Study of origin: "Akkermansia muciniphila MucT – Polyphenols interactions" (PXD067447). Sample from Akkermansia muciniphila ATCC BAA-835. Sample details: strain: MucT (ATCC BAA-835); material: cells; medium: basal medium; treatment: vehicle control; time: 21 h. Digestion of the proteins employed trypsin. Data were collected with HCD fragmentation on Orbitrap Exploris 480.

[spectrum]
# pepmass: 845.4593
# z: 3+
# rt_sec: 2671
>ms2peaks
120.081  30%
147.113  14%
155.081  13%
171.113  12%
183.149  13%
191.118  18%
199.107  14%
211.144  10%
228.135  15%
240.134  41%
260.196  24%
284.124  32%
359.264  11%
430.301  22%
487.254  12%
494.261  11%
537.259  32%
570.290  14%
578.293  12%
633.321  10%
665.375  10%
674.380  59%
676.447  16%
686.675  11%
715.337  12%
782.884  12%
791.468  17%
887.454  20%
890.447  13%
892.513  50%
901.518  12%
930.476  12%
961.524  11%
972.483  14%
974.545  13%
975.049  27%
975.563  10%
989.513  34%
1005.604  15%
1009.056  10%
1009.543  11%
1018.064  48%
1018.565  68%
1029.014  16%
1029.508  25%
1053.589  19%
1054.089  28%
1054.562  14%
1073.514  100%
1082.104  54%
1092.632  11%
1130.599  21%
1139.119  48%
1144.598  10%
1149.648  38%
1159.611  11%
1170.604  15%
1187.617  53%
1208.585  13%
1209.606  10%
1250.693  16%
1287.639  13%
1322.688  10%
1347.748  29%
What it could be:
* GSLNGASFRVPTPTGSLTDFVAVLK - almost certain
PTMs: none
Formula: C114H184N30O35
Calculated mass: 2533.3540 Da
Precursor error: +0.8 ppm
Backbone bonds with an ion: 19 of 24
Protein: Glyceraldehyde-3-phosphate dehydrogenase (Amuc_1417, B2UKW7)
Position in protein: 224-248
Taxon: Akkermansia muciniphila
Residues whose order the peaks leave open: G1-L3, F8-R9, P11-T12, F20-V21
Peak identities: {"y1": 147.113, "y2": 260.196, "y3": 359.264, "y4": 430.301, "y6": 676.447, "y7": 791.468, "y8": 892.513, "y9": 1005.604, "y10": 1092.632, "y11": 1149.648, "y12": 1250.693, "y13": 1347.748, "y13++": 674.380, "y18++": 974.545, "y19++": 1018.064, "y20++": 1053.589, "y21++": 1082.104, "y22++": 1139.119, "b9": 890.447, "b10": 989.513, "b12": 1187.617, "y13-H2O++": 665.375, "y19-H2O++": 1009.056, "y19-NH3++": 1009.543, "y22-NH3++": 1130.599, "b3-H2O": 240.134, "b10-NH3": 972.483, "b12-NH3": 1170.604, "a10": 961.524, "internal-VA": 171.113, "internal-PT": 199.107, "internal-LN": 228.135, "Imm-F": 120.081, "y18++ 13C": 975.049, "y19++ 13C": 1018.565, "y20++ 13C": 1054.089}